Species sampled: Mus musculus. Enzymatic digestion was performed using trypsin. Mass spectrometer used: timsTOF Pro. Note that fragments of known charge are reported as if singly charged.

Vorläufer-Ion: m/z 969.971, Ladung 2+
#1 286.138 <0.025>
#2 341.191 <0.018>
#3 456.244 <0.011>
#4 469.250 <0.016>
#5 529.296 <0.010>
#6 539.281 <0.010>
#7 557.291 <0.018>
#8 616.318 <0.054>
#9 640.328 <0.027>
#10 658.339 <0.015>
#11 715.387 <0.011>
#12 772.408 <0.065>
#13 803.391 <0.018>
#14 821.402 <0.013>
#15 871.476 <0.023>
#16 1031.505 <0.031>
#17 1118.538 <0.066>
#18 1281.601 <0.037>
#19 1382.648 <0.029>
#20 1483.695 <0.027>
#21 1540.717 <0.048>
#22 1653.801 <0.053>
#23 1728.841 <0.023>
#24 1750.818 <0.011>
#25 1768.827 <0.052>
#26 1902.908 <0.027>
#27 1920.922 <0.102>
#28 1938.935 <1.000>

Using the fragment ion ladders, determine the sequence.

With a charge of 2+, the precursor at m/z 969.971 amounts to 1937.927 Da as a neutral molecule.

Stepping through the y ions from the C-terminus, beginning from water plus a proton (19.018):
y? 341.191: +322.173 = a gap (residues unknown)
y? 469.250: +128.059 = Q
y? 616.318: +147.068 = F
y? 715.387: +99.069 = V
y? 772.408: +57.021 = G
y? 871.476: +99.068 = V
y? 1031.505: +160.029 = C(+57.02)
y? 1118.538: +87.033 = S
y? 1281.601: +163.063 = Y
y? 1382.648: +101.047 = T
y? 1483.695: +101.047 = T
y? 1540.717: +57.022 = G
y? 1653.801: +113.084 = L/I
y? 1768.827: +115.026 = D
Delta (MH+ - last y): 170.11 = a gap, perhaps A + V, or G + L/I

b series (read from the N-terminus; start 1.007, a proton):
b? 286.138: +285.131 = a gap, perhaps E + R, or V + W
b? 456.244: +170.106 = a gap, perhaps A + V, or G + L/I
b? 557.291: +101.047 = T
b? 658.339: +101.048 = T
b? 821.402: +163.063 = Y

Together the steps give {170.11}DLGTTYSC[Carbamidomethyl]VGVFQ{322.173}, with each open stretch written as its mass. Mass does not tell L from I, so L stands for either.

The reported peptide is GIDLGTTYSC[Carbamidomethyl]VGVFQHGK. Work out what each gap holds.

GI accounts for the 170.11 gap (calc. 170.106).
HGK accounts for the 322.173 gap (calc. 322.175).
Peptide mass: 1937.931 Da (calculated).

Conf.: secure
Fragment annotation: 286.138: b3, 341.191: y3, 456.244: b5, 469.250: y4, 529.296: a6, 539.281: b6-H2O, 557.291: b6, 616.318: y5, 640.328: b7-H2O, 658.339: b7, 715.387: y6, 772.408: y7, 803.391: b8-H2O, 821.402: b8, 871.476: y8, 1031.505: y9, 1118.538: y10, 1281.601: y11, 1382.648: y12, 1483.695: y13, 1540.717: y14, 1653.801: y15, 1750.818: y16-H2O, 1768.827: y16, 1938.935: prec